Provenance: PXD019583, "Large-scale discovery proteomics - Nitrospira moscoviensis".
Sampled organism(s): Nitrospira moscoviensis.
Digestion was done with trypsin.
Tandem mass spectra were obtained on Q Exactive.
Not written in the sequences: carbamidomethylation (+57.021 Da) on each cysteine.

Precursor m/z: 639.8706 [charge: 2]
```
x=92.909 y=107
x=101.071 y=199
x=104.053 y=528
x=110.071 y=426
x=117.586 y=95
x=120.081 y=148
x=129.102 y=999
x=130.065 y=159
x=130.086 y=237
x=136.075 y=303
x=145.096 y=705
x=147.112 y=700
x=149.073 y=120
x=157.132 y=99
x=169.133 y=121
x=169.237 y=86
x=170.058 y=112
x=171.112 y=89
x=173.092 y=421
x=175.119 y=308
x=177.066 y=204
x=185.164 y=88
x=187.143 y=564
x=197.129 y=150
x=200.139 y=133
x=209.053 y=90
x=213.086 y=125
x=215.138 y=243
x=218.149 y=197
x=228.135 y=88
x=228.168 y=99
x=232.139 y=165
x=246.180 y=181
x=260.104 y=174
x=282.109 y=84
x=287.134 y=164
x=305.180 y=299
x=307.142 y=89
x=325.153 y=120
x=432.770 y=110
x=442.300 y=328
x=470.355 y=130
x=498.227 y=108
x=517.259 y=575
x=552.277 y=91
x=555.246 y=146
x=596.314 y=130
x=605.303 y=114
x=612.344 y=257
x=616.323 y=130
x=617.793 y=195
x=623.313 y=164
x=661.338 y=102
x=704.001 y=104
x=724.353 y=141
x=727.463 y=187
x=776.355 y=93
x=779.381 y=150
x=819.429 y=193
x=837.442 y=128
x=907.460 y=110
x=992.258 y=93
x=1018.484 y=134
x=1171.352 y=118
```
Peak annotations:
147.112 → y1 +K
246.180 → y2 +V
442.300 → y4 +PV
727.463 → y7 +ATI
432.770 → y8++ +H
215.138 → b2 +TI
552.277 → b5 +AEH
623.313 → b6 +A
724.353 → b7 +T
837.442 → b8 +I
129.102 → y1-H2O
130.086 → y1-NH3
228.168 → y2-H2O
197.129 → b2-H2O
605.303 → b6-H2O
819.429 → b8-H2O
187.143 → a2
110.071 → immonium H
Candidates:
* TIAEHATIPVVK, very strong
PTMs: none
Theoretical neutral mass: 1277.7343 Da
Error: -6.0 ppm
Matched intensity: 38%
Bonds covered: 8 of 11
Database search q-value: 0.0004
Neutral mass: 1277.727 Da